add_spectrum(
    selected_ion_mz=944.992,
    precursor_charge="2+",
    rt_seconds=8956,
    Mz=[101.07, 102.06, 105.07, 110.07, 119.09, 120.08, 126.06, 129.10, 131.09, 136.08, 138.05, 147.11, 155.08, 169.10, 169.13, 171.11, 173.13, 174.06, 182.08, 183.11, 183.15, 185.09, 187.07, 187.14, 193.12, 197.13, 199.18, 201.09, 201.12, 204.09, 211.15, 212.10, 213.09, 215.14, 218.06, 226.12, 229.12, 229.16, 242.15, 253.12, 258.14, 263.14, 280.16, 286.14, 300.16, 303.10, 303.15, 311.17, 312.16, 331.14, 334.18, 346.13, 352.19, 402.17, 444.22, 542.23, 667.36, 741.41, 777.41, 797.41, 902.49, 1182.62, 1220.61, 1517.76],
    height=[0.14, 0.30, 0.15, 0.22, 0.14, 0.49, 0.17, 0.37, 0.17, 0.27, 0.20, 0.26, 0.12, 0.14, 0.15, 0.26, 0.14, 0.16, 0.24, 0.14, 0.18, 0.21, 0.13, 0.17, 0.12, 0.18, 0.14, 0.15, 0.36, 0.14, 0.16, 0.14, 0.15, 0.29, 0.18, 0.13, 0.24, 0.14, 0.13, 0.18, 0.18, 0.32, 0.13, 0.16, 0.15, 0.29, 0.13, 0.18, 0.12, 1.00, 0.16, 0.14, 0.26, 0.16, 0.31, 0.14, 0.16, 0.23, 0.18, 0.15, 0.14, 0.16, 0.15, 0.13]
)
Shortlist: {"C(+57.02)GLLPISPEALSLGEVAY": "75%"}
Fragment ions:
- 182.08: y1
- 253.12: y2
- 352.19: y3
- 218.06: b2
- 331.14: b3
- 444.22: b4
- 334.18: y3-H2O
- 303.15: a3
- 258.14: int(SLG)
- 286.14: int(GEV)
- 300.16: int(LGE)
- 102.06: immonium E
- 136.08: immonium Y

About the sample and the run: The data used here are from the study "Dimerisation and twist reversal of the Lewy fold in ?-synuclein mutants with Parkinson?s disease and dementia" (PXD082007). Organism: Homo sapiens. Digestion was done with trypsin. The experiment used HCD for fragmentation.